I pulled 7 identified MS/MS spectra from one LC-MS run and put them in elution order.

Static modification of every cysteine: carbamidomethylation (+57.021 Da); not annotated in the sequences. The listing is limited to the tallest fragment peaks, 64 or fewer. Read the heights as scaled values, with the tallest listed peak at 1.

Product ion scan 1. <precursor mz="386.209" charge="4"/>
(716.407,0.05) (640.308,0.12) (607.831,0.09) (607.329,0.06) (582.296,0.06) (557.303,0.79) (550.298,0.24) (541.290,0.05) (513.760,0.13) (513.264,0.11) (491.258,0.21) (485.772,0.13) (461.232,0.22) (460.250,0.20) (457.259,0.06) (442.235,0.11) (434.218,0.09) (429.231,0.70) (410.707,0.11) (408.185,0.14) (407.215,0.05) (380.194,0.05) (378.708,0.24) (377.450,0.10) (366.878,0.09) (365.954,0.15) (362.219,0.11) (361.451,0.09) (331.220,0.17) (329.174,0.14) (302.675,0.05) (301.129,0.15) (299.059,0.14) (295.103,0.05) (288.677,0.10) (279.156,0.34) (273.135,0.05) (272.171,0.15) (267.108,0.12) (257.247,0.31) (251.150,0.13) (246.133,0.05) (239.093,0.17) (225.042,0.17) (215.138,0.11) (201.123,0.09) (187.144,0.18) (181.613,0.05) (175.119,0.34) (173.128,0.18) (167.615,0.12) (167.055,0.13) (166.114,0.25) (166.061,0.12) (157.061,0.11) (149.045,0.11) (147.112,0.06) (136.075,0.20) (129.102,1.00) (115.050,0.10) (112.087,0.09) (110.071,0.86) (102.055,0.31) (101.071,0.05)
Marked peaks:
- y1, 175.119
- y2, 331.220
- y2++, 166.114
- y6++, 410.707
- y7++, 461.232
- y9++, 582.296
- y10+++, 434.218
- y6-CH4SO++, 378.708
- y7-CH4SO++, 429.231
- y9-CH4SO++, 550.298
- b3-NH3, 362.219
- b3-NH3++, 181.613
- b4-NH3, 491.258
- b4-NH3++, 246.133
- b5-NH3++, 302.675
- internal LHE, 380.194
- immonium Q, 101.071
- immonium E, 102.055
- immonium H, 110.071
- immonium R-NH3, 112.087
Best hit: KLHELTVM[Oxidation]QDRR
Confidence: 0.99
Theoretical neutral mass: 1540.8144 Da

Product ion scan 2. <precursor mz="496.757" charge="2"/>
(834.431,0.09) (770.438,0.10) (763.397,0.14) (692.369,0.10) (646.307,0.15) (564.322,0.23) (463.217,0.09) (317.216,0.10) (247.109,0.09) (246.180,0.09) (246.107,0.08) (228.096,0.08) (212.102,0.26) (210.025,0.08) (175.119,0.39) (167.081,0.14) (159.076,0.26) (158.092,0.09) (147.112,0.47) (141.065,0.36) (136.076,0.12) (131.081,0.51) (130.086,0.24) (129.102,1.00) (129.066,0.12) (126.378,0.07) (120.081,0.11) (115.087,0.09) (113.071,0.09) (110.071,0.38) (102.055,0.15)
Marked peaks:
- y1, 147.112
- y2, 246.180
- y3, 317.216
- y7, 763.397
- y8, 834.431
- b2, 159.076
- y1-H2O, 129.102
- y1-NH3, 130.086
- y8-CH4SO, 770.438
- b2-H2O, 141.065
- b3-H2O, 212.102
- a2, 131.081
- internal M[Oxidation]V, 247.109
- immonium E, 102.055
Best hit: GTAAEM[Oxidation]VAVK
Confidence: 0.99
Theoretical neutral mass: 991.5008 Da

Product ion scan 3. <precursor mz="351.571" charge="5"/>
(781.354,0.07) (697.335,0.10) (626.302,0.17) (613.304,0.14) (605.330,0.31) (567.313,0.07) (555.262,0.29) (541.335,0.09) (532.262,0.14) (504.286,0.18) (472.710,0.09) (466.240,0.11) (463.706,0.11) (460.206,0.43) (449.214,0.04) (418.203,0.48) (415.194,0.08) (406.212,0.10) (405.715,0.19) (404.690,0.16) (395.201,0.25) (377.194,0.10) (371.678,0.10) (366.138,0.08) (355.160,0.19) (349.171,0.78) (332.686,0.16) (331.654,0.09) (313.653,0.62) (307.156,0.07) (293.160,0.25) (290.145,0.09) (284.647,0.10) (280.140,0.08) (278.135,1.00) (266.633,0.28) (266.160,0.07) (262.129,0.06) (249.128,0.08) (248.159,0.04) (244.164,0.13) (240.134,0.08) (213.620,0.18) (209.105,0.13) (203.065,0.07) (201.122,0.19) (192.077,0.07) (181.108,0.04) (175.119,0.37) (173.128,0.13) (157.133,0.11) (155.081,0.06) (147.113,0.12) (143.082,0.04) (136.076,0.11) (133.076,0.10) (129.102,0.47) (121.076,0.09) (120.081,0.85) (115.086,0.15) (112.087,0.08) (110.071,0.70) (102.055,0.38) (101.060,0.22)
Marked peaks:
- y1, 175.119
- y2, 290.145
- y3, 418.203
- y4, 555.262
- y4++, 278.135
- y5, 626.302
- y5++, 313.653
- y6, 697.335
- y6++, 349.171
- y7++, 405.715
- b2, 266.160
- b3, 395.201
- b4, 466.240
- b5, 613.304
- b5++, 307.156
- b6++, 371.678
- b7++, 415.194
- b8++, 472.710
- b3-H2O, 377.194
- b4-NH3, 449.214
- b8-H2O++, 463.706
- b14-H2O++, 781.354
- internal AA-CO, 115.086
- internal AA, 143.082
- internal AH-CO, 181.108
- internal SD, 203.065
- internal AH, 209.105
- internal AAH, 280.140
- immonium E, 102.055
- immonium H, 110.071
- immonium R-NH3, 112.087
- immonium F, 120.081
Best hit: KHEAFESDLAAHQDR
Confidence: 0.99
Theoretical neutral mass: 1752.8180 Da

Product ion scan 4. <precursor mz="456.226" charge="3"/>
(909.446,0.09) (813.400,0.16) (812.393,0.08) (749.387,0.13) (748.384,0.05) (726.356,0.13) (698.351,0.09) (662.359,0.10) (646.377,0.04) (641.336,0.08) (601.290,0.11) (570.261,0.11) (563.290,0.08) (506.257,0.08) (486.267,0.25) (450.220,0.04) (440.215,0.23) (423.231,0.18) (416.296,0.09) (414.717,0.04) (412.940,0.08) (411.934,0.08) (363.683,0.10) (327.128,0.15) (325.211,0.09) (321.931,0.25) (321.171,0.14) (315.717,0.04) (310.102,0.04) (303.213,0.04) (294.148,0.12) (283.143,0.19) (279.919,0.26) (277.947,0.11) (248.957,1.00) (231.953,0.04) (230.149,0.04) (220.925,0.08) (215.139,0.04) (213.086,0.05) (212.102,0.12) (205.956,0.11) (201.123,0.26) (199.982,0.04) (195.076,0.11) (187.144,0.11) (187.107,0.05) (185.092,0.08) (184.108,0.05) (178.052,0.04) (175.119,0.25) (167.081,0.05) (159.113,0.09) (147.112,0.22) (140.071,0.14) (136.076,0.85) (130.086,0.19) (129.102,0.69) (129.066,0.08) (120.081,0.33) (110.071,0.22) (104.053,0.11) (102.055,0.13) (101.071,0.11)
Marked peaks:
- y1, 147.112
- y2, 294.148
- y3++, 212.102
- y4, 570.261
- y5, 698.351
- y6, 812.393
- y7, 909.446
- y1-H2O, 129.102
- y1-NH3, 130.086
- y2-CH4SO, 230.149
- y4-CH4SO, 506.257
- b2-NH3, 213.086
- b3-H2O, 327.128
- b4-H2O, 440.215
- a1, 101.071
- p-H2O+++, 450.220
- immonium E, 102.055
- immonium M, 104.053
- immonium F, 120.081
Best hit: QTDIPNKFEM[Oxidation]K
Confidence: 0.99
Theoretical neutral mass: 1365.6599 Da

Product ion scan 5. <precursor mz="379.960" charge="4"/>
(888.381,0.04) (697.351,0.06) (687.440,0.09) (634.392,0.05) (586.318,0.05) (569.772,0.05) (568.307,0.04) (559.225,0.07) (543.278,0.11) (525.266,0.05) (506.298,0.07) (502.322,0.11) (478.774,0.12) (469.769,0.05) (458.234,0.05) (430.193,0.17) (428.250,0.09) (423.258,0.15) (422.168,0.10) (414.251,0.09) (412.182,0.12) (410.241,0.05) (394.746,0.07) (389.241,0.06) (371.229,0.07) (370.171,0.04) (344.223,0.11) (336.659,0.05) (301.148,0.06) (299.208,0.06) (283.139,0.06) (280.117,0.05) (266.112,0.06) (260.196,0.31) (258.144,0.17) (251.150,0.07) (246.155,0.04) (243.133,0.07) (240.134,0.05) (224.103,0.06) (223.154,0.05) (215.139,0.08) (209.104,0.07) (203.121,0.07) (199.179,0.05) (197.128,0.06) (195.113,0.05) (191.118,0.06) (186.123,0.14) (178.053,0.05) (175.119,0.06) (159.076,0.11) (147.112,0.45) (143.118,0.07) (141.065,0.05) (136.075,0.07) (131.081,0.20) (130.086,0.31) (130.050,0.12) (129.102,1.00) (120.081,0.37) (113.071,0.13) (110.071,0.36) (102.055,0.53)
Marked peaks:
- y1, 147.112
- y2, 260.196
- y3, 389.241
- y4, 502.322
- y6, 687.440
- y6++, 344.223
- y7++, 394.746
- y8++, 423.258
- b3, 301.148
- b4, 430.193
- b5, 543.278
- b6++, 336.659
- y1-H2O, 129.102
- y1-NH3, 130.086
- y3-H2O, 371.229
- y8-H2O++, 414.251
- y9-H2O++, 478.774
- b3-H2O, 283.139
- b4-H2O, 412.182
- b5-H2O, 525.266
- internal GKL, 299.208
- internal GKEL, 428.250
- immonium E, 102.055
Best hit: DGKELEGTGKLEIK
Confidence: 0.99
Theoretical neutral mass: 1515.8144 Da

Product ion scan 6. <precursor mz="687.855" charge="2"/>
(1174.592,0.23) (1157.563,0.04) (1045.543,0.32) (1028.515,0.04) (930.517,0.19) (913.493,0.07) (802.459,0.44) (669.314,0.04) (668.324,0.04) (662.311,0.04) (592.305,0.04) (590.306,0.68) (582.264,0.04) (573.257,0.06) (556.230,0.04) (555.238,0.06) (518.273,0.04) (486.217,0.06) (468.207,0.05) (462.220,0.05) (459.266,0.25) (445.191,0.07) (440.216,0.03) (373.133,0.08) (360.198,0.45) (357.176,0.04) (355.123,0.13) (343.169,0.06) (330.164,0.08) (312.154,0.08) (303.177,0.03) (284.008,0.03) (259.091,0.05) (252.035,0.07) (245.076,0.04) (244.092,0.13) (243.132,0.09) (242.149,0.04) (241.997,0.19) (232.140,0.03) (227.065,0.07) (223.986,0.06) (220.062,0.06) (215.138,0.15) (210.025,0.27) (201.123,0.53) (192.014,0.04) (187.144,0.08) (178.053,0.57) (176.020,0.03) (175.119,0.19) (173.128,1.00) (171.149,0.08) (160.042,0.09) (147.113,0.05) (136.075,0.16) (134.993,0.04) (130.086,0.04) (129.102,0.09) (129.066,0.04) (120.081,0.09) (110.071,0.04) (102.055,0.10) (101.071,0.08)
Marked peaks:
- y1, 175.119
- y2, 303.177
- y3, 360.198
- y4, 459.266
- y5, 590.306
- y7, 802.459
- y8, 930.517
- y9, 1045.543
- y10, 1174.592
- b2, 201.123
- b3, 330.164
- b4, 445.191
- y3-NH3, 343.169
- y8-NH3, 913.493
- y9-NH3, 1028.515
- y10-NH3, 1157.563
- b3-H2O, 312.154
- b5-H2O, 555.238
- b6-H2O, 668.324
- a2, 173.128
- internal LE-CO, 215.138
- internal ED-H2O, 227.065
- internal QL, 242.149
- internal LE, 243.132
- internal DQ, 244.092
- internal ED, 245.076
- internal EDQ-H2O, 355.123
- internal DQL, 357.176
- internal EDQ, 373.133
- internal LEDQ, 486.217
- immonium Q, 101.071
- immonium E, 102.055
Best hit: SLEDQLVMVGQR
Confidence: 0.99
Theoretical neutral mass: 1373.6973 Da

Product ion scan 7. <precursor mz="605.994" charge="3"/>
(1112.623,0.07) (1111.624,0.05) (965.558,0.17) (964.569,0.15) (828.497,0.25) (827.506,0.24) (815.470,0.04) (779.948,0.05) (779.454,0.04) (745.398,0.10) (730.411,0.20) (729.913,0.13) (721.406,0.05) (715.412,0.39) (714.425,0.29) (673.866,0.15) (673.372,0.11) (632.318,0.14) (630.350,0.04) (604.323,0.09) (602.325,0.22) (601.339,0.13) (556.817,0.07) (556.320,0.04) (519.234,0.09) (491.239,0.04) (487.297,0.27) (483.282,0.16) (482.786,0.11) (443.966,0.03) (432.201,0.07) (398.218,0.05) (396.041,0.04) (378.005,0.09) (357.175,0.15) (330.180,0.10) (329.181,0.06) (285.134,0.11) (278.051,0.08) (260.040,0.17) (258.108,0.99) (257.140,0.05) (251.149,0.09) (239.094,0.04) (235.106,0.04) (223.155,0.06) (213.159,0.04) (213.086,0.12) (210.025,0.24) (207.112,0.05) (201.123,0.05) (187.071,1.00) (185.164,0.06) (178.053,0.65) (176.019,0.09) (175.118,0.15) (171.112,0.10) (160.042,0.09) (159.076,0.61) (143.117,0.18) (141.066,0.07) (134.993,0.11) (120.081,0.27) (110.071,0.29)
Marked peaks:
- y1, 175.118
- y15++, 815.470
- b12++, 630.350
- b13++, 673.866
- a2, 159.076
- immonium F, 120.081
Best hit: GELLSVQRTGFASPTPR
Confidence: 0.85
Theoretical neutral mass: 1814.9639 Da

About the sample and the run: The study covers Homo sapiens and Mus musculus. The study asks which mitochondrial pathways and regulators change during differentiation and maturation of cardiomyocytes derived from human induced pluripotent stem cells. Mitochondria-enriched protein extracts from cardiomyocytes made from cardiac-fibroblast- or dermal-fibroblast-derived iPSC lines were profiled at several differentiation days (about 12 to 115), and neonatal and adult mouse hearts were profiled for comparison. Sample conditions: material: heart; time: neonatal (postnatal day 1); extract: mitochondria-enriched protein extract. Proteolysis: trypsin. MS used: Q Exactive.